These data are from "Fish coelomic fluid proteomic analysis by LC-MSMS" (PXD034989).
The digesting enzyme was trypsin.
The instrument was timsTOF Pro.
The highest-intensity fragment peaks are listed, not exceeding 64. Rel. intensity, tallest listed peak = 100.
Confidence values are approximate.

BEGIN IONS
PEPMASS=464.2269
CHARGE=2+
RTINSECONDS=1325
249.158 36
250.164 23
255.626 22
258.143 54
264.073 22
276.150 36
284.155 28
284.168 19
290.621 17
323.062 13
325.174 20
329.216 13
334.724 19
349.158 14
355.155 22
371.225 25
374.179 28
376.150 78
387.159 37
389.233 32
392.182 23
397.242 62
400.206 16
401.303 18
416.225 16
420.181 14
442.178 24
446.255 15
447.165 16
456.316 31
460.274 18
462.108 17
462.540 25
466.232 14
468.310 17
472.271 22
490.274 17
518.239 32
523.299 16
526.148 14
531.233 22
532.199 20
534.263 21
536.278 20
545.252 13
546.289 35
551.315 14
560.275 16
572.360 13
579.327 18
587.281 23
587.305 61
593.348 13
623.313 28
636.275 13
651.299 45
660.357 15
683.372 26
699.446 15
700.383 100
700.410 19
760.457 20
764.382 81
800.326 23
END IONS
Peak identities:
* 276.150 = y2 +EK
* 389.233 = y3 +I
* 536.278 = y4 +M(+15.99)
* 651.299 = y5 +D
* 764.382 = y6 +I
* 392.182 = b3 +YID
* 258.143 = y2-H2O
* 371.225 = y3-H2O
* 472.271 = y4-CH4SO
* 587.305 = y5-CH4SO
* 700.383 = y6-CH4SO
* 374.179 = y6-NH3++
* 249.158 = a2
* 376.150 = internal IDM(+15.99)
Peptide call: YIDM(+15.99)IEK
Estimated probability: 0.98
Modified residues: oxidation on M4 | Calculated monoisotopic mass: 926.4419 Da | Bonds covered: 5 of 6 | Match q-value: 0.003 | Observed mass: 926.439 Da